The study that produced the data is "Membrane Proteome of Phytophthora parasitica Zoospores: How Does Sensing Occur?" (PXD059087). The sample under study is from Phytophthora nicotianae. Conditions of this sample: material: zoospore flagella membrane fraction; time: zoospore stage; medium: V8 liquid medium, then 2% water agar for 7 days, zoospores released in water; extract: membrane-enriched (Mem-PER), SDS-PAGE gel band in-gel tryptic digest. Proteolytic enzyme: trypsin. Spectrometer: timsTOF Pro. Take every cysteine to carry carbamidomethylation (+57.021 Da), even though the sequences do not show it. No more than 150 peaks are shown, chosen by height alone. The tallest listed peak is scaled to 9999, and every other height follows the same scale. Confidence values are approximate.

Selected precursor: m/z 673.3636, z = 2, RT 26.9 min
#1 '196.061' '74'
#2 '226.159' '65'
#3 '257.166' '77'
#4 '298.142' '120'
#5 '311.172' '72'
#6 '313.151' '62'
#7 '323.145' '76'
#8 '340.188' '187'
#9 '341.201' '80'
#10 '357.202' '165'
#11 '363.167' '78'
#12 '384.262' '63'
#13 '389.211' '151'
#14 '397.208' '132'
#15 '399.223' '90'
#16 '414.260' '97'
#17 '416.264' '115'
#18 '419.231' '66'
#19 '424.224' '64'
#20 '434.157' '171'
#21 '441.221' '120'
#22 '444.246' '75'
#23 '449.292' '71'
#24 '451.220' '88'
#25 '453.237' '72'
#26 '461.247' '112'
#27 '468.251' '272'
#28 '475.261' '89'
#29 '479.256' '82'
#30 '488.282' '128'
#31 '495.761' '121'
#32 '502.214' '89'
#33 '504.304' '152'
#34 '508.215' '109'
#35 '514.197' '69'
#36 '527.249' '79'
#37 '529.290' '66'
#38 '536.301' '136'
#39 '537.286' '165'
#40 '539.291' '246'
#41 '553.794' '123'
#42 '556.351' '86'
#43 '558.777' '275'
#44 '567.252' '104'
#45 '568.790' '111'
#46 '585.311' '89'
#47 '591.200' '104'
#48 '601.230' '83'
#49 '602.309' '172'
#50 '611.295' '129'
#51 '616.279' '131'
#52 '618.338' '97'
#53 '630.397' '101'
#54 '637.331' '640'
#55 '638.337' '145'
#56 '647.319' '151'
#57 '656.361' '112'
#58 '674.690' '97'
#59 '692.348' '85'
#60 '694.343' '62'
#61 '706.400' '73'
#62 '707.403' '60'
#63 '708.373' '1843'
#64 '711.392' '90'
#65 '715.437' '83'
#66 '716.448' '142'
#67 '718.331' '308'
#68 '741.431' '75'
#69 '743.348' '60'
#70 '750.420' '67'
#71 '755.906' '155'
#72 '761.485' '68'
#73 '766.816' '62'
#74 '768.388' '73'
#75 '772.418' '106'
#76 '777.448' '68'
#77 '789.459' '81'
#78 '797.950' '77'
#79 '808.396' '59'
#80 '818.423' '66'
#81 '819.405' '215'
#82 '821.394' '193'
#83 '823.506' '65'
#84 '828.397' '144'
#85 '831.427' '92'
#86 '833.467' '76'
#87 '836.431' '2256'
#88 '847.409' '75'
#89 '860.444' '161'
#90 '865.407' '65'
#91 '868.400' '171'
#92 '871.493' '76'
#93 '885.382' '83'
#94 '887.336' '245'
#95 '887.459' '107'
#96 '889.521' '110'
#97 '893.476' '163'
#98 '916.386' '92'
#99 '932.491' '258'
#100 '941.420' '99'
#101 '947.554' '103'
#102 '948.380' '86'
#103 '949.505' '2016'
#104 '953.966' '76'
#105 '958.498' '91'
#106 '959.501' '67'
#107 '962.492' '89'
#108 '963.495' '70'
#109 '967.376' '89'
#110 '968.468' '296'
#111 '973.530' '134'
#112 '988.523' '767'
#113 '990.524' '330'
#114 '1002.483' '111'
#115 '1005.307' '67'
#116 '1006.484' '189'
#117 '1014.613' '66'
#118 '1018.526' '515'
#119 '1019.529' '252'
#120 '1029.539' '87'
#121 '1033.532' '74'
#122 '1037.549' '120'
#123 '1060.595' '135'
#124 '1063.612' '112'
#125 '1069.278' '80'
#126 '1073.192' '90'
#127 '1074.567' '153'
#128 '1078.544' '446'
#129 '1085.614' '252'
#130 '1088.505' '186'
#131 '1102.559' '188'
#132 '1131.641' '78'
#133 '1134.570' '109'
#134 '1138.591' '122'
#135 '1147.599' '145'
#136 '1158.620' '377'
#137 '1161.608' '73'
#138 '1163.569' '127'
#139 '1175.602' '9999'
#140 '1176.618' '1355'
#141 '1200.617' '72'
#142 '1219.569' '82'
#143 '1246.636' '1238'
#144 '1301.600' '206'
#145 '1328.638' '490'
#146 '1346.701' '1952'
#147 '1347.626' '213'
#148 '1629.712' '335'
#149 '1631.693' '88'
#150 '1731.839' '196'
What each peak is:
389.211  y(3) +VDR
637.331  y(5) +TF
708.373  y(6) +A
836.431  y(7) +Q
949.505  y(8) +L
475.261  y(8)^2
1078.544  y(9) +E
1175.602  y(10) +P
1246.636  y(11) +A
397.208  b(4)
818.423  y(7)-H2O
819.405  y(7)-NH3
932.491  y(8)-NH3
692.348  b(7)-NH3
340.188  internal PEL
419.231  internal ATFV
638.337  y(5) iso1
Candidates:
* VAPELQATFVDR, probability 99%
Modifications: none
Chemical formula: C60H96N16O19
Theoretical neutral mass: 1344.7038 Da
Precursor error: +6.6 ppm
Share of listed intensity explained: 49%
Backbone bonds with an ion: 8 of 11
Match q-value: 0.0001
Order not shown by the fragments: T8-F9, V10-R12